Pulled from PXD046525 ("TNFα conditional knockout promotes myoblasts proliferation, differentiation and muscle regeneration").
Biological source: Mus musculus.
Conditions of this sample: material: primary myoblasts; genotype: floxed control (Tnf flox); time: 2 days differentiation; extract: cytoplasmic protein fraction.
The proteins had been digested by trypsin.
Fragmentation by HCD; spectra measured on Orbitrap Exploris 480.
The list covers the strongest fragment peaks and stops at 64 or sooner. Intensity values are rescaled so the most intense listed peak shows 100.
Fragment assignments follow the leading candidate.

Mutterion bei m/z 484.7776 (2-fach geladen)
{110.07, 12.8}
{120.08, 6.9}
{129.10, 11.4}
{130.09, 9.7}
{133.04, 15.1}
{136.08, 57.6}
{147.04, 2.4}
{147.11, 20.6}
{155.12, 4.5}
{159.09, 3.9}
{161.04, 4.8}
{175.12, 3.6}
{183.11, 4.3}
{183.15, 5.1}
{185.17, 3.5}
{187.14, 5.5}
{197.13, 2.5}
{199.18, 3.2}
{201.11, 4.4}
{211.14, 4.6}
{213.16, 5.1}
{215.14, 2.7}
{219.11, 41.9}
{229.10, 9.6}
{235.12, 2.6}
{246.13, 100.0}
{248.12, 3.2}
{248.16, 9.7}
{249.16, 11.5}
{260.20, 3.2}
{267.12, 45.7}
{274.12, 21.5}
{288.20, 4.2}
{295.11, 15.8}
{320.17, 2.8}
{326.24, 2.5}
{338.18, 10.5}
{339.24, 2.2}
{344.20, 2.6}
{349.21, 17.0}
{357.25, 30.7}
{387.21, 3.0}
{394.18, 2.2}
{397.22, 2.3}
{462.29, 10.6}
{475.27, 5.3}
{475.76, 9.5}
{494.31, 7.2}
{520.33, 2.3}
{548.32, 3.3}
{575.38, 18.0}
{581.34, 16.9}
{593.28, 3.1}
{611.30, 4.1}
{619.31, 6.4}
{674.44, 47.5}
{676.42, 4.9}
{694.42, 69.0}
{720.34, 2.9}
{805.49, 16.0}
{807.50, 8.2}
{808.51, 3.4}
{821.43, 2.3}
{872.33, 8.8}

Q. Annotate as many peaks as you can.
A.
y1+ 147.11
y2+ 248.16
y3+ 349.21
y4+ 462.29
y5+ 575.38
y6+ 674.44
y7+ 805.49
b2+ 295.11
b3+ 394.18
y1-H2O+ 129.10
y1-NH3+ 130.09
a2+ 267.12
int VLI 326.24
int MVL 344.20
immonium Y 136.08

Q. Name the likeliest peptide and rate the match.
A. YMVLITTK (confidence 99%)

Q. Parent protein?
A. Coatomer subunit delta (Arcn1, Q5XJY5), residues 65 to 72.

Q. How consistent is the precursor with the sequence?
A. Calc. m/z 484.7779, error -0.6 ppm.

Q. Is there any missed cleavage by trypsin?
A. The peptide contains none.

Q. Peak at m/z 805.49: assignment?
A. For m/z 805.49, the assignment is y7+: the last 7 residues (MVLITTK), charge 1+.